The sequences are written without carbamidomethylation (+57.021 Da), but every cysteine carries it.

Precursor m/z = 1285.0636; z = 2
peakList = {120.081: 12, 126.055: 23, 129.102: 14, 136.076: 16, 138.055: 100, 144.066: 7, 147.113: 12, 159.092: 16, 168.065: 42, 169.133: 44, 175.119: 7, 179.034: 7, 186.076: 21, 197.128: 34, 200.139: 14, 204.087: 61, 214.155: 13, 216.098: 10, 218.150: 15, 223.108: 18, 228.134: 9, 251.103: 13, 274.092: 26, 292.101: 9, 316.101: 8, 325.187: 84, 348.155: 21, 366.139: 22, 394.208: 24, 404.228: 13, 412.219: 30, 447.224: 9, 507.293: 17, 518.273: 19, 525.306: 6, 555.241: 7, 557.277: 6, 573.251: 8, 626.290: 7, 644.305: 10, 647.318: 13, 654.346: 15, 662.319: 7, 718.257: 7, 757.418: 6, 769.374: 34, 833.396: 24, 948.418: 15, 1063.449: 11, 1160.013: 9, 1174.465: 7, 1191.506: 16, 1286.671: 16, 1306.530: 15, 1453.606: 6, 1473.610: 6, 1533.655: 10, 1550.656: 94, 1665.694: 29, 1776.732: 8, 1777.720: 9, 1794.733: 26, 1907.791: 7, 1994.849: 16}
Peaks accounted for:
y(1) +K 147.113
y(2) +A 218.150
y(3) +W 404.228
y(4) +N 518.273
y(5) +E 647.318
y(6) +W 833.396
y(7) +D 948.418
y(8) +D 1063.449
y(9) +Q 1191.506
y(10) +D 1306.530
y(11) +F 1453.606
y(12) +P 1550.656
y(13) +D 1665.694
y(14) +E 1794.733
y(15) +I 1907.791
y(16) +S 1994.849
y(19)^2 +PVQ 1160.013
b(2) +SY 251.103
b(3) +P 348.155
b(4) +V 447.224
b(6) +QS 662.319
y(1)-18 129.102
y(2)-18 200.139
y(14)-18 1776.732
b(5)-18 557.277
b(6)-18 644.305
a(2) 223.108
internal PV-28 169.133
internal PV 197.128
internal QS 216.098
internal VQ 228.134
internal PVQ 325.187
internal PVQS 412.219
internal PVQSI 525.306
internal PVQSIE 654.346
F immonium 120.081
Y immonium 136.076
W immonium 159.092
y(14)-18 13C 1777.720
Peptide matches: {"SYPVQSIEDPFDQDDWENWAK": 0.99}
Modified residues: none; Calculated mass: 2568.1081 Da; Share of listed intensity explained: 60%; Order not fixed by the main ion series: S1-Y2

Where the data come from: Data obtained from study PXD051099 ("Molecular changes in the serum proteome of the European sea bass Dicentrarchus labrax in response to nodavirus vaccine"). Species sampled: Dicentrarchus labrax. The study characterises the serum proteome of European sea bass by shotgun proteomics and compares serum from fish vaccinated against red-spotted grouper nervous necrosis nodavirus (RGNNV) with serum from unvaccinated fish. Sample conditions: material: blood serum. Proteolysis: trypsin. The instrument in this experiment was Orbitrap Exploris 480.